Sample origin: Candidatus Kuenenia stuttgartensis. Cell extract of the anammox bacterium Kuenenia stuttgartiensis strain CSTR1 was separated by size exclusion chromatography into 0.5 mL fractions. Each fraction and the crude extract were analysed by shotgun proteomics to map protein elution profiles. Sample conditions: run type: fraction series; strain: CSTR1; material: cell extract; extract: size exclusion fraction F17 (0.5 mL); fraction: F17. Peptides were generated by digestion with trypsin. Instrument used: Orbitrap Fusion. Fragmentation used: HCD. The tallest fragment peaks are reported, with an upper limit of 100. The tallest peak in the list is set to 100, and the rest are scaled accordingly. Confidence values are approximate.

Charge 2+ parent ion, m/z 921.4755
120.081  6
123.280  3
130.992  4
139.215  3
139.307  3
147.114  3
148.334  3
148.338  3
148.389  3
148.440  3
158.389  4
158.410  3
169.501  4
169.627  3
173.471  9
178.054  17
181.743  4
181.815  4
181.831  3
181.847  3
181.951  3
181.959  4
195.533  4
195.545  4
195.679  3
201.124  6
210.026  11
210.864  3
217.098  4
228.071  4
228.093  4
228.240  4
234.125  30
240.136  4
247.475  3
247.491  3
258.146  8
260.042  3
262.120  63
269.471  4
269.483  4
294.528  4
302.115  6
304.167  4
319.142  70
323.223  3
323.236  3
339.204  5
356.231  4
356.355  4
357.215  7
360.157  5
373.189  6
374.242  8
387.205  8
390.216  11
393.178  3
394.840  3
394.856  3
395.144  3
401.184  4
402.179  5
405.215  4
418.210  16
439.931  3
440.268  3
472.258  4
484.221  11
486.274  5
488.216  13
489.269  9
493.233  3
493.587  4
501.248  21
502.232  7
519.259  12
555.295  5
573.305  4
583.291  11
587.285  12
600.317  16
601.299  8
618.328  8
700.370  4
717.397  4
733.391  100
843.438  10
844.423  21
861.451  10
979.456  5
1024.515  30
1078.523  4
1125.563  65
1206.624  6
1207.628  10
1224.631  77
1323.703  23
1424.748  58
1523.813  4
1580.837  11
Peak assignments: 147.11 (y1 +K), 374.24 (y3 +QV), 489.27 (y4 +D), 733.39 (y6 +PF), 861.45 (y7 +Q), 1024.52 (y8 +Y), 1125.56 (y9 +T), 1224.63 (y10 +V), 1323.70 (y11 +V), 1424.75 (y12 +T), 1523.81 (y13 +V), 1580.84 (y14 +G), 262.12 (b2 +NF), 319.14 (b3 +G), 418.21 (b4 +V), 519.26 (b5 +T), 618.33 (b6 +V), 717.40 (b7 +V), 1206.62 (b11), 356.23 (y3-H2O), 357.22 (y3-NH3), 843.44 (y7-H2O), 844.42 (y7-NH3), 302.12 (b3-NH3), 401.18 (b4-NH3), 501.25 (b5-H2O), 502.23 (b5-NH3), 600.32 (b6-H2O), 601.30 (b6-NH3), 700.37 (b7-NH3), 234.13 (a2), 390.22 (a4), 201.12 (int. VT), 240.14 (int. GVT-H2O), 258.15 (int. GVT), 304.17 (int. FGV), 360.16 (int. PFD), 373.19 (int. QPF), 393.18 (int. TYQ), 405.22 (int. FGVT), 488.22 (int. QPFD), 587.29 (int. PFDQV), 120.08 (imm. F)
Sequences that fit:
1. NFGVTVVTYQPFDQVK - 0.99
Modified residues: none | Molecular formula: C86H128N20O25 | Theoretical neutral mass: 1840.9359 Da | Intensity explained: 75% | Bond coverage: 13 of 15 | Protein's organism: Kuenenia stuttgartiensis | Order not shown by the fragments: N1-F2, Q14-V15